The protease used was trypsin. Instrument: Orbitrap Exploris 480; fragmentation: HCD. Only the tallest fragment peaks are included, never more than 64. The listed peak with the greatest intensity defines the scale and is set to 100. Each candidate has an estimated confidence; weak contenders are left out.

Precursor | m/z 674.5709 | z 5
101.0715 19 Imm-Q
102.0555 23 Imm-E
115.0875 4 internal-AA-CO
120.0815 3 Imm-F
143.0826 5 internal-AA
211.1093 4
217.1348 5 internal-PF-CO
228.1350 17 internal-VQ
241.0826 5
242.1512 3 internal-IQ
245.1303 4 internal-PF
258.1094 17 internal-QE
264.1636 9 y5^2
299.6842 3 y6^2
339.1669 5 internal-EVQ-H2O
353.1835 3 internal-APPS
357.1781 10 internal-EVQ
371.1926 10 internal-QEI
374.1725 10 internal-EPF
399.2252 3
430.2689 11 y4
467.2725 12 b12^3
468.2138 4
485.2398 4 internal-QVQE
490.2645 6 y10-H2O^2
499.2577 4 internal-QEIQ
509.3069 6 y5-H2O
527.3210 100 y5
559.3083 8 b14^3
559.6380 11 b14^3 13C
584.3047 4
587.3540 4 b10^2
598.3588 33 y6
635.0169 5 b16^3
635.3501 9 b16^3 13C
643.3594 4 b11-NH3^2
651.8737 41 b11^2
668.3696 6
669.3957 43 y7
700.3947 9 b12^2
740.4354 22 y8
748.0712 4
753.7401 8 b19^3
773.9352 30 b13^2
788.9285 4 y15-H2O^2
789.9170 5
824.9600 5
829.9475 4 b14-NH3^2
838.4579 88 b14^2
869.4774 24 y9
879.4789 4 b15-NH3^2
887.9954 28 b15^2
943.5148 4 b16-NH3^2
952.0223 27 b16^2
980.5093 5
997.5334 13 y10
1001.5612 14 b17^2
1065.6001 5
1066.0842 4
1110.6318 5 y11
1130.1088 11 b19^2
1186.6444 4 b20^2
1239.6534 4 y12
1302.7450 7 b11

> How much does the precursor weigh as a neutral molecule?
Multiplying (m/z − 1.00728) by 5 gives a neutral mass of 3367.818 Da.

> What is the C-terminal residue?
K = lysine.

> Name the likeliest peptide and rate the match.
  MRKFKVLVNGEPFEVQVQEIQEAAAPPSVK [very strong, 99%]

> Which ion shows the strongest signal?
The peak at m/z 527.3210 is assigned to y5, which represents the last 5 residues (PPSVK), charge 1+.

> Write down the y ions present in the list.
y4, y5, y6, y7, y8, y9, y10, y11 and y12.

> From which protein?
Glutaconyl-CoA decarboxylase (SAMN02745219_00415, A0A1M6BJZ0, Desulfofundulus thermosubterraneus), residues 1 to 30.

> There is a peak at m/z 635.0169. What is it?
At m/z 635.0169 the ion is b16^3, which denotes the first 16 residues (MRKFKVLVNGEPFEVQ), charge 3+.